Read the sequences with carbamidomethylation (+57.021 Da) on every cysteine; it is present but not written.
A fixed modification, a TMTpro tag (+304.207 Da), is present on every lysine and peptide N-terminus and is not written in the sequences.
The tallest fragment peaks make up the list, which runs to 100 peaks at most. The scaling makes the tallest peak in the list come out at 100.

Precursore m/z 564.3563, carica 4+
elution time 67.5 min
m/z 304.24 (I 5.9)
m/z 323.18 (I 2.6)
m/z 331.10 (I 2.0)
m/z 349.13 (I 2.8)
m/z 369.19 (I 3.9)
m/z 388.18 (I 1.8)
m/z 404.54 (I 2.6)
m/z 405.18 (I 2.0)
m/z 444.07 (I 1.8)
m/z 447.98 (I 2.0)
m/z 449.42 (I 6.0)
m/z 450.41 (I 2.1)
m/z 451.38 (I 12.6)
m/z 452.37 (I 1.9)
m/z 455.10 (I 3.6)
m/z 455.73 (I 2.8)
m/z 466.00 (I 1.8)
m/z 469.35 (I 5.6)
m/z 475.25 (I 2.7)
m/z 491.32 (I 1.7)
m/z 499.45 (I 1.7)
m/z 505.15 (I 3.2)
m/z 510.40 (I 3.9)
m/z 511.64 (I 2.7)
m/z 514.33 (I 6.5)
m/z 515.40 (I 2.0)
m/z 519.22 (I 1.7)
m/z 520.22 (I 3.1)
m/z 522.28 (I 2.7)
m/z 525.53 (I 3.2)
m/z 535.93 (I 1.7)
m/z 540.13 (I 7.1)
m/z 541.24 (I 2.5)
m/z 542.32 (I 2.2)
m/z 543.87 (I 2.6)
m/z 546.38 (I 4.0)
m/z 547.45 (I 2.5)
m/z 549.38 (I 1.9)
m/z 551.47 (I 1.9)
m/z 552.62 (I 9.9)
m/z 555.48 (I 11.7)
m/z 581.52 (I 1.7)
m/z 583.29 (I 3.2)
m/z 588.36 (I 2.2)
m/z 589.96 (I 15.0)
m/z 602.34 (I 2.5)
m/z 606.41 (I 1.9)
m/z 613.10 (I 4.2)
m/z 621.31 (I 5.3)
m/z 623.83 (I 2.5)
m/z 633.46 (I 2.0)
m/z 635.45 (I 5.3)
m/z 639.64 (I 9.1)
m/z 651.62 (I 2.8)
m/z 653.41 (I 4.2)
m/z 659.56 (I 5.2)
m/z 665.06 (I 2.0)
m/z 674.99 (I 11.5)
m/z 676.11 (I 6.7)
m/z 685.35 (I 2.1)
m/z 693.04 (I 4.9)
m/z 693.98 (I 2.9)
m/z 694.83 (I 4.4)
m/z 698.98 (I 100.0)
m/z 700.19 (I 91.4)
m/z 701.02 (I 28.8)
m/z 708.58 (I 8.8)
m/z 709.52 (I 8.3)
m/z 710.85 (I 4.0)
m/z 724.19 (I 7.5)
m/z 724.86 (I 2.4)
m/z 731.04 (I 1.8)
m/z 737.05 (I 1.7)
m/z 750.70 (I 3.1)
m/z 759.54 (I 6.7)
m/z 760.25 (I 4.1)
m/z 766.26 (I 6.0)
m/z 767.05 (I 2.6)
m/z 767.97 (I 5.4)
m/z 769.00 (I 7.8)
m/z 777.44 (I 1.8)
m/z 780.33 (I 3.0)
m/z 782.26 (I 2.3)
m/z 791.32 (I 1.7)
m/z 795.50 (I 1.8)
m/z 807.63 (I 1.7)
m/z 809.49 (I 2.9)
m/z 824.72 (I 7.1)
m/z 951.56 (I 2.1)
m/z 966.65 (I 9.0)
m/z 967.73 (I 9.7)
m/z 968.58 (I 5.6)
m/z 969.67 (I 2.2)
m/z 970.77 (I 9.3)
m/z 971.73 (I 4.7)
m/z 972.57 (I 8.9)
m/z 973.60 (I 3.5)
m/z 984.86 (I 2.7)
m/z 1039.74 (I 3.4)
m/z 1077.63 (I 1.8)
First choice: KAEAAVVAVAEKR - fairly high, 90%
Mods: only the fixed ones | Formula: C82[13C]21H179N21[15N]6O27 | Theoretical neutral mass: 2253.3990 Da | Matched intensity: 6% | Bond coverage: 3 of 12 | Species: Homo sapiens | Precursor neutral mass: 2253.396 Da | Residues the ladder does not order: K1-V6, V9-R13
Marked peaks:
  589.96 b6^2
  639.64 b7^2
  674.99 b8^2

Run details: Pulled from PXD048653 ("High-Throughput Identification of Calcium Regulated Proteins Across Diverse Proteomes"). This sample is of Homo sapiens origin. Sample details: strain: HEK293T; material: cell lysate, soluble fraction after heating; treatment: thermal gradient 42-62 °C (PISA); fraction: 2. The enzyme used for digestion was trypsin. These are CID spectra acquired on Orbitrap Eclipse. Low-resolution MS/MS; allow 0.5 m/z on fragment masses.